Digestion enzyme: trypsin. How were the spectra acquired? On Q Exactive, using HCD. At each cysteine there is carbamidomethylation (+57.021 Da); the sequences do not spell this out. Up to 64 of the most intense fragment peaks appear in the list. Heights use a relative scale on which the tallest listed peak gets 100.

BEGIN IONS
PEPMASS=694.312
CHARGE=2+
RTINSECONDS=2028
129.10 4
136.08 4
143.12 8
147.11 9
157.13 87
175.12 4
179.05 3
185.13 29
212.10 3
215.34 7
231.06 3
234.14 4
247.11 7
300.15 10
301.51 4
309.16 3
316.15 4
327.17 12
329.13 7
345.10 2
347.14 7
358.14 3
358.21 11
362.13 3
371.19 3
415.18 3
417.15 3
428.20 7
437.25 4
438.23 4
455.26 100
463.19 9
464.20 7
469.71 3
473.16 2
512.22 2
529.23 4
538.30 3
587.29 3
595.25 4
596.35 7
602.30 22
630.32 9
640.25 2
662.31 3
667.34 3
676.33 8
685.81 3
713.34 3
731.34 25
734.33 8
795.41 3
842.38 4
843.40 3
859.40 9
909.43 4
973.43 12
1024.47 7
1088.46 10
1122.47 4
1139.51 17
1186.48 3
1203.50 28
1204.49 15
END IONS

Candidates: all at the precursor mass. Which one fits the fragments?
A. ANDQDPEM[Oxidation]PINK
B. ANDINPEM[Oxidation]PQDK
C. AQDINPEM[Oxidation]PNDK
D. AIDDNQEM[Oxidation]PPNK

The answer is AIDDNQEM[Oxidation]PPNK, option D. Matching b and y ions: 1 for A, 1 for B, 1 for C and 13 for D.

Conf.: 99%
Labelled peaks:
| m/z | ion |
|---|---|
| 129.10 | y(1)-18 |
| 147.11 | y(1) |
| 157.13 | a(2) |
| 185.13 | b(2) |
| 212.10 | internal PN |
| 231.06 | internal DD |
| 300.15 | b(3) |
| 309.16 | internal PPN |
| 345.10 | internal DDN |
| 358.14 | internal DNQ |
| 358.21 | y(3) |
| 415.18 | b(4) |
| 437.25 | y(4)-18 |
| 438.23 | y(4)-17 |
| 455.26 | y(4) |
| 473.16 | internal DDNQ |
| 529.23 | b(5) |
| 538.30 | y(5)-64 |
| 602.30 | y(5) |
| 640.25 | b(6)-17 |
| 662.31 | p-64^2+ |
| 667.34 | y(6)-64 |
| 685.81 | p-17^2+ |
| 713.34 | y(6)-18 |
| 731.34 | y(6) |
| 842.38 | y(7)-17 |
| 859.40 | y(7) |
| 973.43 | y(8) |
| 1024.47 | y(9)-64 |
| 1088.46 | y(9) |
| 1186.48 | y(10)-17 |
| 1203.50 | y(10) |